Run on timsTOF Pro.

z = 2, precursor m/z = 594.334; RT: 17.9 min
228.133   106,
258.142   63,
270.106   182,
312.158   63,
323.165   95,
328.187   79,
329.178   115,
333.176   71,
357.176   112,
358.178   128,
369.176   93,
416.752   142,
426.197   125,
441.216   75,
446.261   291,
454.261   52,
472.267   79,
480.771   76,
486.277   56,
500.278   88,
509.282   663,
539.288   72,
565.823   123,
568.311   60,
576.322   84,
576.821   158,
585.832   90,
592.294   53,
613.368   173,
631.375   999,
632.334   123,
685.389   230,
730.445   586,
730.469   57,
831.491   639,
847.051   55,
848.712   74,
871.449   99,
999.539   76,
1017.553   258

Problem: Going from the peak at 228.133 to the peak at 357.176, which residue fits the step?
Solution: gap=129.043; residue=glutamate (E); residue mass=129.043

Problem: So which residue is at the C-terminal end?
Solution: Lysine, K.

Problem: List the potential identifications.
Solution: {"GIGETVGKLGEK": "confident, 99%"}

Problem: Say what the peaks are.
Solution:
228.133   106 b3,
258.142   63 y2-H2O,
270.106   182 unknown,
312.158   63 unknown,
323.165   95 unknown,
328.187   79 unknown,
329.178   115 unknown,
333.176   71 y3,
357.176   112 b4,
358.178   128 unknown,
369.176   93 unknown,
416.752   142 unknown,
426.197   125 unknown,
441.216   75 unknown,
446.261   291 y4,
454.261   52 unknown,
472.267   79 unknown,
480.771   76 y9++,
486.277   56 unknown,
500.278   88 y10-H2O++,
509.282   663 y10++,
539.288   72 unknown,
565.823   123 y11++,
568.311   60 unknown,
576.322   84 unknown,
576.821   158 unknown,
585.832   90 unknown,
592.294   53 unknown,
613.368   173 y6-H2O,
631.375   999 y6,
632.334   123 unknown,
685.389   230 unknown,
730.445   586 y7,
730.469   57 unknown,
831.491   639 y8,
847.051   55 unknown,
848.712   74 unknown,
871.449   99 unknown,
999.539   76 y10-H2O,
1017.553   258 y10

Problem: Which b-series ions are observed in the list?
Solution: b3 and b4.